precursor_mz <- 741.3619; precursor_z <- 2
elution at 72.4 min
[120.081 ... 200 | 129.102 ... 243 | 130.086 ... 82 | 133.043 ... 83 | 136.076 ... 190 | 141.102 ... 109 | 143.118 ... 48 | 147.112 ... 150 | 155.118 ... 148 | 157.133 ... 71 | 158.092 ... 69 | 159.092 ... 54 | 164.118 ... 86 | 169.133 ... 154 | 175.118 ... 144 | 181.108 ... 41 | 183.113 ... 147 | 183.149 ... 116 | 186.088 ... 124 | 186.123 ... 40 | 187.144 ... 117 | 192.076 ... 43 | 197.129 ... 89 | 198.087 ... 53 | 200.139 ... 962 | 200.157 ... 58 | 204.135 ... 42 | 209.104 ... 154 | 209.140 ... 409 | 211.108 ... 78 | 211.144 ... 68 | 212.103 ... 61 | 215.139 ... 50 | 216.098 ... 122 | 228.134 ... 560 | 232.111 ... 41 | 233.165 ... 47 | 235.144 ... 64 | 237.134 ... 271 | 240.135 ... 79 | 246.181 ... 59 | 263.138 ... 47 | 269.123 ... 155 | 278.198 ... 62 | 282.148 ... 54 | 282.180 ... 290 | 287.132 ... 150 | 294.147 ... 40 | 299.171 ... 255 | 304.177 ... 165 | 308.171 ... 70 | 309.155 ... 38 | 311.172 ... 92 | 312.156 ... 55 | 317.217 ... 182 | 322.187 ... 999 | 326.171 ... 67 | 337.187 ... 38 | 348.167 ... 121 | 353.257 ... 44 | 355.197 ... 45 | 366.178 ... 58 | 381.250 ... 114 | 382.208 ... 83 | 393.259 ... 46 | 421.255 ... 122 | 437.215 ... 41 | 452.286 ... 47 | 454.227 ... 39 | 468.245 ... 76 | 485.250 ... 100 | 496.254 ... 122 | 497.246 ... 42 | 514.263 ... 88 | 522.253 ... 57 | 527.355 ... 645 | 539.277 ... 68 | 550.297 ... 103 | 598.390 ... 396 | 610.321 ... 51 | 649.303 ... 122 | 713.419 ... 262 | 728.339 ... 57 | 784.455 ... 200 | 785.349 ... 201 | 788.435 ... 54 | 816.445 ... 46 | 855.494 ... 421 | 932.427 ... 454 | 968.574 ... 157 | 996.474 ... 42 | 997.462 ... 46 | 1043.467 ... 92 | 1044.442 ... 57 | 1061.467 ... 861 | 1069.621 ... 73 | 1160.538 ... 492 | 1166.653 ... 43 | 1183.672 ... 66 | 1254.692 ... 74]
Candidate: LAHVEFGGGEYFR
Assignment confidence: 99%
Modifications: none
Explained intensity: 33%
Bond coverage: 9 of 12
Measured neutral mass: 1480.709 Da
Fragment assignments:
- imm F, 120.081
- imm Y, 136.076
- a2, 157.133
- y1-NH3, 158.092
- y1, 175.118
- b3-H2O, 304.177
- int(AHV), 308.171
- b3, 322.187
- int(HVE-H2O), 348.167
- int(HVE), 366.178
- a4, 393.259
- b4, 421.255
- int(AHVE), 437.215
- y3, 485.250
- b5, 550.297
- y11^2, 649.303
- y6, 728.339
- y7, 785.349
- y8, 932.427
- b10, 997.462
- y9-H2O, 1043.467
- y9-NH3, 1044.442
- y9, 1061.467
- b11, 1160.538

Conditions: Protease: trypsin. Fragment spectra were generated by HCD and measured on Q Exactive.